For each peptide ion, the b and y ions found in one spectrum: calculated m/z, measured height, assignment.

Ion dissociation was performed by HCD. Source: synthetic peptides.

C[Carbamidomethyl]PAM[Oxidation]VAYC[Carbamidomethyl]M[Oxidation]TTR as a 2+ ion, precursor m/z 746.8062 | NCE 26
175.1190 65 y1
258.0907 76 b2
276.1666 43 y2
329.1278 445 b3
476.1632 380 b4
524.2497 54 y4
575.2316 315 b5
618.2645 185 y10^2
646.2687 174 b6
666.7909 413 y11^2
684.2803 261 y5
847.3437 662 y6
918.3808 999 y7
1017.4492 565 y8
1164.4846 250 y9
1235.5217 217 y10

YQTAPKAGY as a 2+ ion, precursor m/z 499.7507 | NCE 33
182.0812 70 y1
239.1026 40 y2
268.1474 40 y5^2
292.1292 270 b2
303.6659 10 y6^2
310.1397 20 y3
393.1768 50 b3
409.2138 140 b8^2
438.2347 100 y4
535.2875 999 y5
606.3246 180 y6
689.3617 20 b6
707.3723 340 y7
817.4203 30 b8
835.4308 10 y8

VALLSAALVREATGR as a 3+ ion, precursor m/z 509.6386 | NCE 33
171.1128 240 b2
175.1190 30 y1
284.1969 110 b3
394.7223 10 y7^2
404.2252 40 y4
451.2643 20 y8^2
486.7829 60 y9^2
522.3015 150 y10^2
533.2678 20 y5
565.8174 999 y11^2
622.3595 819 y12^2
678.9016 809 y13^2
714.4201 460 y14^2

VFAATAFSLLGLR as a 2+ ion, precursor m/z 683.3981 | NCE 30
175.1190 110 y1
247.1441 869 b2
288.2030 30 y2
318.1812 709 b3
345.2245 210 y3
389.2183 130 b4
458.3085 140 y4
490.2660 40 b5
561.3031 60 b6
571.3926 100 y5
658.4246 390 y6
805.4930 879 y7
876.5302 729 y8
977.5778 999 y9
1048.6150 659 y10
1119.6521 999 y11
1266.7205 60 y12

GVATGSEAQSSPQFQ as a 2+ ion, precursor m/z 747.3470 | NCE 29
147.0764 649 y1
157.0972 130 b2
228.1343 100 b3
294.1448 769 y2
329.1819 80 b4
386.2034 30 b5
422.2034 40 y3
473.2354 30 b6
519.2562 999 y4
602.2780 70 b7
606.2882 140 y5
673.3151 90 b8
693.3203 50 y6
801.3737 120 b9
821.3788 50 y7
888.4058 60 b10
892.4159 40 y8
975.4378 120 b11
1021.4585 10 y9
1072.4906 10 b12
1165.5120 30 y11
1200.5491 120 b13
1266.5597 20 y12
1347.6176 50 b14

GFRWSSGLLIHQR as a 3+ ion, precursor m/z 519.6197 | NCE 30
175.1190 160 y1
220.6219 330 y3^2
277.1639 220 y4^2
303.1775 250 y2
333.7059 190 y5^2
361.1983 30 b3
389.6852 20 b7^2
390.2480 30 y6^2
418.7587 20 y7^2
440.2365 999 y3
446.2272 70 b8^2
502.7693 10 b9^2
505.7907 10 y9^2
553.3205 869 y4
627.8408 40 b11^2
634.3096 30 b5
666.4045 390 y5
721.3416 50 b6
778.3631 490 b7
779.4886 20 y6
836.5101 30 y7
891.4471 649 b8
1004.5312 360 b9
1117.6152 100 b10

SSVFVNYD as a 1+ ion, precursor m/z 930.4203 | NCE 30
175.0713 61 b2
274.1397 999 b3
297.1081 384 y2
411.1510 123 y3
421.2082 876 b4
510.2195 77 y4
520.2766 169 b5
634.3195 61 b6
797.3828 108 b7